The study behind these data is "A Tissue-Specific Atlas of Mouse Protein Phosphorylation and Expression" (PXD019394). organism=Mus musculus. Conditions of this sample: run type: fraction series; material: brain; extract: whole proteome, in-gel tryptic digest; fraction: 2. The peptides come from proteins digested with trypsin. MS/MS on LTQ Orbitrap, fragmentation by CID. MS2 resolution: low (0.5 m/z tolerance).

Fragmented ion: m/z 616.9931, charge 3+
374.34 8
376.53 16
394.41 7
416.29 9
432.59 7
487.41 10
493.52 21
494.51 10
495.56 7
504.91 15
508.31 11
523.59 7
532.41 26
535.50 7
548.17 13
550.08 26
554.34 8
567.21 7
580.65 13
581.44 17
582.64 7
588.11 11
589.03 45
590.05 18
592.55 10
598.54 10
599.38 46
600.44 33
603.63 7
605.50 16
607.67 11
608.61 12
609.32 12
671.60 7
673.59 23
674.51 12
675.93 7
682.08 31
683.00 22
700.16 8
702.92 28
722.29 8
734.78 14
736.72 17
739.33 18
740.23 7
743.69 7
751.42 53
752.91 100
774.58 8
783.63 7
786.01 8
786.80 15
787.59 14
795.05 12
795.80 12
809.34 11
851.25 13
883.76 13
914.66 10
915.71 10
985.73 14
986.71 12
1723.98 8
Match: LFLLWLQALQDNC(+57.02)SK
Conf.: 99%
PTMs: carbamidomethylation on C13
Chemical formula: C85H133N21O23S
Calculated monoisotopic mass: 1847.9604 Da
Intensity explained: 36%
Backbone bonds with an ion: 10 of 14
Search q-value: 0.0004
Residues whose order the peaks leave open: L1-F2, Q10-D11, C13-K15
Ions assigned: {"751.42": "y(6)", "589.03": "y(10) 2+", "682.08": "y(11) 2+", "550.08": "b(9) 2+", "532.41": "y(9) 2+", "673.59": "b(5)", "493.52": "b(8) 2+", "376.53": "y(6) 2+", "786.80": "b(6) or y(13)-NH3 2+", "985.73": "b(8)", "674.51": "b(5) isotope", "795.05": "y(13) 2+", "508.31": "y(4)", "914.66": "b(7)", "487.41": "b(4)", "374.34": "b(3)", "786.01": "y(13)-H2O 2+", "671.60": "b(11) 2+", "394.41": "y(3)", "523.59": "y(9)-H2O 2+"}